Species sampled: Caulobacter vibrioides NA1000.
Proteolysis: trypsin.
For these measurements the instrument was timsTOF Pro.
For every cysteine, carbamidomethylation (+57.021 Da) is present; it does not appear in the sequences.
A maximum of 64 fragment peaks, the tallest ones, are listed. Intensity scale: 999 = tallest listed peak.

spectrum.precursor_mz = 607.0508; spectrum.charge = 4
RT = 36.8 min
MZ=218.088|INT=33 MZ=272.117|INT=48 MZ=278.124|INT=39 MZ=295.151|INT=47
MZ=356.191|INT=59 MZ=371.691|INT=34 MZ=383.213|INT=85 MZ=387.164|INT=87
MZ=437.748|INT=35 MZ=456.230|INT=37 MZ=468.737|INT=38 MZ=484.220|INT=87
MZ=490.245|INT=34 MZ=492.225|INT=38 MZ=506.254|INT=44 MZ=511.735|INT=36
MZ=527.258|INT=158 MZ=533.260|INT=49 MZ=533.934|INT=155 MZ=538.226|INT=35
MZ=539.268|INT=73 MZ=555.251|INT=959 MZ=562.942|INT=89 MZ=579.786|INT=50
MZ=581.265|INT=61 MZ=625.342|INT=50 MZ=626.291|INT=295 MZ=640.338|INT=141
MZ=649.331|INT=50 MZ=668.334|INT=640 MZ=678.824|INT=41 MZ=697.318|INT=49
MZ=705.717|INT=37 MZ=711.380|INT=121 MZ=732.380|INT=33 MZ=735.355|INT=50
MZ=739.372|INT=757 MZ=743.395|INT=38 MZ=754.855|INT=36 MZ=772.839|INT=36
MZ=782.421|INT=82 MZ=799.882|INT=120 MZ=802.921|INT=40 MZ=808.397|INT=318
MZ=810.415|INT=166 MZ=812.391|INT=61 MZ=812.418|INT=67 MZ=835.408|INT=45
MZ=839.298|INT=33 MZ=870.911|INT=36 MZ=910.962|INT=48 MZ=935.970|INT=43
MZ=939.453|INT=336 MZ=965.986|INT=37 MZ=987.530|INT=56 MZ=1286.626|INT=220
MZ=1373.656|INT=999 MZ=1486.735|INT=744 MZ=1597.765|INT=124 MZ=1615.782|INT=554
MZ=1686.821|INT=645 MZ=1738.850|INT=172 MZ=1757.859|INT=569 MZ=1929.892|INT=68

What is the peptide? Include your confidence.
DRDPALAAELSQFRDDELAHR
Estimated confidence: 0.99

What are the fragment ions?
278.124: b5++, 295.151: y2-NH3, 383.213: y3, 387.164: b3, 484.220: b4, 506.254: y8++, 527.258: a5, 538.226: b5-NH3, 539.268: y13+++, 555.251: b5, 562.942: y14+++, 579.786: y9++, 625.342: y5, 640.338: a6, 668.334: b6, 678.824: y11-NH3++, 711.380: a7, 735.355: y12-NH3++, 739.372: b7, 782.421: a8, 799.882: y13-NH3++, 808.397: y13++, 810.415: b8, 835.408: y14-NH3++, 870.911: y15-NH3++, 935.970: y16++, 939.453: b9, 1286.626: y10, 1373.656: y11, 1486.735: y12, 1597.765: y13-H2O, 1615.782: y13, 1686.821: y14, 1757.859: y15, 1929.892: b17